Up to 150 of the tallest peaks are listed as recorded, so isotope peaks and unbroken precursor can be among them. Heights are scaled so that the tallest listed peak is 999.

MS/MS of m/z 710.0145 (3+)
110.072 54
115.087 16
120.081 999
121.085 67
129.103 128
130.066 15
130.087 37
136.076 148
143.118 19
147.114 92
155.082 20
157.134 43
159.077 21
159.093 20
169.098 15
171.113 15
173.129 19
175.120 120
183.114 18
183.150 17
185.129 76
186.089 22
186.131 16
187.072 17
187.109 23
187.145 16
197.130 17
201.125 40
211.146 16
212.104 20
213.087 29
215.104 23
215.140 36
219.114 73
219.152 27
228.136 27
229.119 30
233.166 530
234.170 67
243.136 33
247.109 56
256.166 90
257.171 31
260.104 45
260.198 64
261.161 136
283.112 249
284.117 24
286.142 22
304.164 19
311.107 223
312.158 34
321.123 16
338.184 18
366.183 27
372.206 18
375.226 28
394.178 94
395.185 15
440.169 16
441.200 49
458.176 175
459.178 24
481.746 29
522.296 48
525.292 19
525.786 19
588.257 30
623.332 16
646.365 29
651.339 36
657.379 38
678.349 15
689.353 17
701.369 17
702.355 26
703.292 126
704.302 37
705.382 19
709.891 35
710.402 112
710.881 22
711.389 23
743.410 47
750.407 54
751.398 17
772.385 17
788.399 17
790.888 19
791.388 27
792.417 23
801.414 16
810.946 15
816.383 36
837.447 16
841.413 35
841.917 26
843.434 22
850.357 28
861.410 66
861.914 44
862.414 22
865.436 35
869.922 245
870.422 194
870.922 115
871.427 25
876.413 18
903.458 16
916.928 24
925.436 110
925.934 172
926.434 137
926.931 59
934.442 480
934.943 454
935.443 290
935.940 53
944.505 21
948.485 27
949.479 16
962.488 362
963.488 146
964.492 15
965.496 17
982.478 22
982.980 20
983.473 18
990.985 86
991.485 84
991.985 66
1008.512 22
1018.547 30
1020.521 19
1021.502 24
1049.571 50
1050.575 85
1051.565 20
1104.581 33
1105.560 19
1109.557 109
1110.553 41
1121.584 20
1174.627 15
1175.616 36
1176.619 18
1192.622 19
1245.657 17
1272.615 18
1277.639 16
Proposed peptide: KTM(+15.99)FGKM(+15.99)YFPDVEFDIK (99%)
Modified residues: oxidation on M3 and oxidation on M7
Molecular formula: C99H146N20O28S2
Theoretical neutral mass: 2127.0057 Da
Mass error: +7.5 ppm
Explained intensity: 30%
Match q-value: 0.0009
Protein match: Neuroblast differentiation-associated protein AHNAK (AHNAK, Q09666)
Position in protein: 5082-5098
Order not shown by the fragments: K1-M7
Peak labels:
mz,ion
120.081,Imm-F
121.085,Imm-F iso1
129.103,y1-H2O+
130.087,y1-NH3+
136.076,Imm-Y
147.114,y1+
260.198,y2+
312.158,internal-PDV
375.226,y3+
441.200,internal-PDVE
458.176,internal-M(+15.99)YF
459.178,internal-M(+15.99)YF iso1
481.746,y8++
522.296,y4+
651.339,y5+
703.292,internal-PDVEFD
750.407,y6+
865.436,y7+
962.488,y8+
963.488,y8+ iso1
964.492,y8+ iso2
965.496,y8+ iso3
1109.557,y9+
1110.553,y9+ iso1
1272.615,y10+

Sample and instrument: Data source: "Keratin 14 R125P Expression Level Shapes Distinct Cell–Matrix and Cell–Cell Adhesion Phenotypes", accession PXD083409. This one is from Homo sapiens. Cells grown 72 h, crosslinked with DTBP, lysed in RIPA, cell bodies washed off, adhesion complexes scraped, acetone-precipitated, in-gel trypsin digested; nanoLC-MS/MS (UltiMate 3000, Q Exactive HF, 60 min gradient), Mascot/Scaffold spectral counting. Recorded for this sample: material: integrin adhesion complexes from keratinocytes; time: 72 h culture; extract: DTBP-crosslinked integrin adhesion complex isolation, in-gel trypsin digestion. Proteins were cut into peptides with trypsin. The instrument used was Q Exactive HF.